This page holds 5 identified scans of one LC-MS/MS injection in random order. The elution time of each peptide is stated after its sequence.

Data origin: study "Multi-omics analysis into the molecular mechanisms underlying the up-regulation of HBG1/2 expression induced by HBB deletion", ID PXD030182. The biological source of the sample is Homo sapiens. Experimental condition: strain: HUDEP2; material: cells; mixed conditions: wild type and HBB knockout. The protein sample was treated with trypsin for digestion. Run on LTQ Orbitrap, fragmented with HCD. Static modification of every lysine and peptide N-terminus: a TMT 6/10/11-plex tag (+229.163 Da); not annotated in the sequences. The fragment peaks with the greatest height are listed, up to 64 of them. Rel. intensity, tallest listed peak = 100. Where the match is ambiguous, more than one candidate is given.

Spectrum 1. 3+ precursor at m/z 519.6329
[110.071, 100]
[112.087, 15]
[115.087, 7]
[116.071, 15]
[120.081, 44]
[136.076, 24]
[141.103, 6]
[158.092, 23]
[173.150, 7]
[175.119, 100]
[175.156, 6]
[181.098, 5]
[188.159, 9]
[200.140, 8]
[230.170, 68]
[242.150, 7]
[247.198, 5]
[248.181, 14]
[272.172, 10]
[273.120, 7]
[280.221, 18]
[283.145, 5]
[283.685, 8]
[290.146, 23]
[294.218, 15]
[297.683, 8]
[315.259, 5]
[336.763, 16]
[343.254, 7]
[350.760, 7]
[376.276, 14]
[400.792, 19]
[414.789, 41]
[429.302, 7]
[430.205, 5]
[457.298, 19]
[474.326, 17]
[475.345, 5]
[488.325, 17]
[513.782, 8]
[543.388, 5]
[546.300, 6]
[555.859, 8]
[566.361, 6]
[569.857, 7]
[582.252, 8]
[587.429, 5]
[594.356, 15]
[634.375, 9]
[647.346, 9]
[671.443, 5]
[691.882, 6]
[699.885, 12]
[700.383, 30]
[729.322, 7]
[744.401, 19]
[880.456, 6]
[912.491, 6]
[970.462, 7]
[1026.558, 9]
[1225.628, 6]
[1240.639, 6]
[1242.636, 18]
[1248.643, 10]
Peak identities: 175.119 (y(1)), 290.146 (y(2)), 582.252 (y(4)), 729.322 (y(5)), 970.462 (y(7)), 587.429 (b(1)), 294.218 (b(1)²⁺), 350.760 (b(2)²⁺), 414.789 (b(3)²⁺), 488.325 (b(4)²⁺), 569.857 (b(5)²⁺), 634.375 (b(6)²⁺), 158.092 (y(1)-NH3), 273.120 (y(2)-NH3), 112.087 (imm. R-NH3), 120.081 (imm. F), 136.076 (imm. Y), 230.170 (intact tag)
Possible identities:
* KLQFYEDR [confident]
tR = 61.6 min

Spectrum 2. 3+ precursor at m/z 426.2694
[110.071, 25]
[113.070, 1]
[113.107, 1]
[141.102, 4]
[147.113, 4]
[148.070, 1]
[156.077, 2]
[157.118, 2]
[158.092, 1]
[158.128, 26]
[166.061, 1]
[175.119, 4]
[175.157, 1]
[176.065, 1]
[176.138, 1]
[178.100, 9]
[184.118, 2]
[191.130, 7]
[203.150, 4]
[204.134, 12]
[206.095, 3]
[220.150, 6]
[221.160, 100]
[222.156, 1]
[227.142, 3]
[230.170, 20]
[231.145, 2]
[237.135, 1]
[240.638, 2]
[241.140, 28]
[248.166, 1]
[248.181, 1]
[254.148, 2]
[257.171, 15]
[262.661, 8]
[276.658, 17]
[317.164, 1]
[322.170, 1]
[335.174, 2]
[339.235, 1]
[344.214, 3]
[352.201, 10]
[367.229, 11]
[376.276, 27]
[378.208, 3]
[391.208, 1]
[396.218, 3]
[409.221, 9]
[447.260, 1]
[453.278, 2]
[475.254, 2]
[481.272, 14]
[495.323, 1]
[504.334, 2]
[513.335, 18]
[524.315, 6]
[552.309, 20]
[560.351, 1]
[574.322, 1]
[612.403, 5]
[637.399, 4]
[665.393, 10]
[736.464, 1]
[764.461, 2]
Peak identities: 376.276 (y(1)), 513.335 (y(2)), 257.171 (y(2)²⁺), 612.403 (y(3)), 367.229 (b(1)), 184.118 (b(1)²⁺), 481.272 (b(2)), 241.140 (b(2)²⁺), 552.309 (b(3)), 276.658 (b(3)²⁺), 665.393 (b(4)), 764.461 (b(5)), 495.323 (y(2)-H2O), 339.235 (a(1)), 453.278 (a(2)), 524.315 (a(3)), 637.399 (a(4)), 736.464 (a(5)), 237.135 (int. VH), 110.071 (imm. H), 230.170 (intact tag)
Possible identities:
* HNALVHK [confident]
tR = 26.4 min

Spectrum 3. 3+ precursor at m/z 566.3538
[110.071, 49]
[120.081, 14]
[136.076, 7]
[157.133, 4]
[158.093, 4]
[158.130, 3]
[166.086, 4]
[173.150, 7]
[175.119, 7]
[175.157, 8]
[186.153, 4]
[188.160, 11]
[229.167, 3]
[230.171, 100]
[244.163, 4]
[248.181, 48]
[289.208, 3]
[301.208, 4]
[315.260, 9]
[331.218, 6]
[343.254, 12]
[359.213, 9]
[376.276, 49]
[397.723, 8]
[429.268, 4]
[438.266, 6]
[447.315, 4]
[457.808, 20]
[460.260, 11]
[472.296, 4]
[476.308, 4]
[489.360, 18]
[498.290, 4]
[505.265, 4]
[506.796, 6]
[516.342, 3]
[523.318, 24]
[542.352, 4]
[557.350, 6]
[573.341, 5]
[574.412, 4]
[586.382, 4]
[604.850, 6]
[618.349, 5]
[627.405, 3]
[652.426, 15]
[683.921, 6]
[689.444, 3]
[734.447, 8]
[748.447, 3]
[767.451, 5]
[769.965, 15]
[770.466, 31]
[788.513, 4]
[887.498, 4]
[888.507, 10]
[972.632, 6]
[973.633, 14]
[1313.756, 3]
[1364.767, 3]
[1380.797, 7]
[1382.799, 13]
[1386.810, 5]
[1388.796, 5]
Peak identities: 376.276 (y(1)), 489.360 (y(2)), 652.426 (y(3)), 767.451 (y(4)), 683.921 (y(7)²⁺), 331.218 (b(1)), 460.260 (b(2)), 573.341 (b(3)), 523.318 (b(5)²⁺), 604.850 (b(6)²⁺), 136.076 (imm. Y), 230.171 (intact tag)
Possible identities:
* TELKDYLK [confident]
tR = 78.0 min

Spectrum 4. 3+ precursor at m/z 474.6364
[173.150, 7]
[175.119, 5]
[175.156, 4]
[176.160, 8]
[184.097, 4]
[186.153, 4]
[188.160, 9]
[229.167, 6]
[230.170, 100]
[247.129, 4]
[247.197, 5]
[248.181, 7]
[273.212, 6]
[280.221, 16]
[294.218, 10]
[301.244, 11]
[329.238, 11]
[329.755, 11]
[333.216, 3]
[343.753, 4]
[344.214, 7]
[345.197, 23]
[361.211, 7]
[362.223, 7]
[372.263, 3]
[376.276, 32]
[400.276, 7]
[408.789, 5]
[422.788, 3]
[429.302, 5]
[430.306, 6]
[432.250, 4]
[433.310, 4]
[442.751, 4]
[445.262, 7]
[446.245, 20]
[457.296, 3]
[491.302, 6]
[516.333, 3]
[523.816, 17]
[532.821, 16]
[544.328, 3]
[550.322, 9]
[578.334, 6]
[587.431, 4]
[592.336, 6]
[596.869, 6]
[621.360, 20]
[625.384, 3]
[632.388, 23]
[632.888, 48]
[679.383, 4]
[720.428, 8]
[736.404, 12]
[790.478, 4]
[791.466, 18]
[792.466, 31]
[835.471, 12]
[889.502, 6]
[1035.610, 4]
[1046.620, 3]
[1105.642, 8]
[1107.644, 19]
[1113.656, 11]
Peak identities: 376.276 (y(1)), 491.302 (y(2)), 578.334 (y(3)), 679.383 (y(4)), 736.404 (y(5)), 835.471 (y(6)), 587.431 (b(1)), 294.218 (b(1)²⁺), 343.753 (b(2)²⁺), 372.263 (b(3)²⁺), 422.788 (b(4)²⁺), 1046.620 (b(6)), 523.816 (b(6)²⁺), 457.296 (b(5)-H2O²⁺), 230.170 (intact tag)
Possible identities:
* KVGTSDK [confident]
tR = 32.5 min

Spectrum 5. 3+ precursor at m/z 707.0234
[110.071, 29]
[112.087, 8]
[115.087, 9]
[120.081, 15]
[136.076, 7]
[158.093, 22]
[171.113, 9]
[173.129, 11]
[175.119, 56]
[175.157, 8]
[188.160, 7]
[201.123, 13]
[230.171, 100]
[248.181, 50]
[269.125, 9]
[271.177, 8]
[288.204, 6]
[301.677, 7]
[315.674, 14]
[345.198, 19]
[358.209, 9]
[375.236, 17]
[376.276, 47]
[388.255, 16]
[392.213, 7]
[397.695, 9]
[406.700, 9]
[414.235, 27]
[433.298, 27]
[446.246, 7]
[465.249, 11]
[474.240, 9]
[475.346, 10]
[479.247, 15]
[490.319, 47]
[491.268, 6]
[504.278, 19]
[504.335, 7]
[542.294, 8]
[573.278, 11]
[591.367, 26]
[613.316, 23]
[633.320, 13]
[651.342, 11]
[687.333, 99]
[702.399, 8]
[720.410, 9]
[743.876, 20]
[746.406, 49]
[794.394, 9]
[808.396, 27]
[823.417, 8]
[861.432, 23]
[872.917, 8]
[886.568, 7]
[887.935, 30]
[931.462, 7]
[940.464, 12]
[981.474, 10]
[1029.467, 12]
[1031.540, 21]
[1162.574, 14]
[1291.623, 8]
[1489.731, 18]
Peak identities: 175.119 (y(1)), 288.204 (y(2)), 375.236 (y(3)), 504.278 (y(4)), 633.320 (y(5)), 746.406 (y(6)), 861.432 (y(7)), 1031.540 (y(9)), 1162.574 (y(10)), 1291.623 (y(11)), 1489.731 (y(13)), 823.417 (y(14)²⁺), 887.935 (y(15)²⁺), 345.198 (b(1)), 474.240 (b(2)), 315.674 (b(3)²⁺), 479.247 (b(6)²⁺), 573.278 (b(8)²⁺), 687.333 (b(10)²⁺), 743.876 (b(11)²⁺), 808.396 (b(12)²⁺), 872.917 (b(13)²⁺), 158.093 (y(1)-NH3), 271.177 (y(2)-NH3), 358.209 (y(3)-NH3), 613.316 (b(3)-NH3), 940.464 (b(6)-NH3), 446.246 (a(2)), 171.113 (int. GL), 173.129 (int. SL-CO), 201.123 (int. SL), 112.087 (imm. R-NH3), 230.171 (intact tag)
Possible identities:
* DERPTEMGLDLEESLR [confident]
tR = 83.6 min